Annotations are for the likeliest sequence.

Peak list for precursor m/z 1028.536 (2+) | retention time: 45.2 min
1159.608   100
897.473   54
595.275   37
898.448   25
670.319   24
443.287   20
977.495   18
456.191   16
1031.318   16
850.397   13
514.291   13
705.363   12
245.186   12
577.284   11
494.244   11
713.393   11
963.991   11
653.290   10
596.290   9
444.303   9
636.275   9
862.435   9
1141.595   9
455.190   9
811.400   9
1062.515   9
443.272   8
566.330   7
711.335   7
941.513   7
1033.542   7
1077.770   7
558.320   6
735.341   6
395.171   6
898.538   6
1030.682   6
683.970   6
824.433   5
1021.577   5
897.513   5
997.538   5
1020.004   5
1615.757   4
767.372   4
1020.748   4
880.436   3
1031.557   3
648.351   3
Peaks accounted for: 245.186 y(2) | 443.287 y(4) | 558.320 y(5) | 897.473 y(8) | 395.171 b(4) | 494.244 b(5) | 595.275 b(6) | 850.397 b(9) | 1159.608 b(12) | 880.436 y(8)-NH3 | 577.284 b(6)-H2O | 1141.595 b(12)-H2O | 455.190 internal PQND | 653.290 internal PQNDPT
Call: ADHAVTPSAPLVPQNDPTLL (prob. 90%)
Modified residues: none | Theoretical neutral mass: 2055.0637 Da | Intensity explained: 49% | Organism: Caulobacter vibrioides | Specificity: one end was not made by the enzyme | Residues whose order the peaks leave open: A1-A4, P7-A9, P10-V12, P13-N15, P17-T18

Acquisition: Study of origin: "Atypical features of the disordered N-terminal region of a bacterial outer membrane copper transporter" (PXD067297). organism=Caulobacter vibrioides NA1000. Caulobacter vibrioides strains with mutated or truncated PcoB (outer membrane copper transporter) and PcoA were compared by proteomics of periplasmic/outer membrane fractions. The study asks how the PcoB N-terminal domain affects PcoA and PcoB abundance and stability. Sample details: strain: NA1000; medium: PYE. Digestion protease: trypsin. Instrument | timsTOF Pro.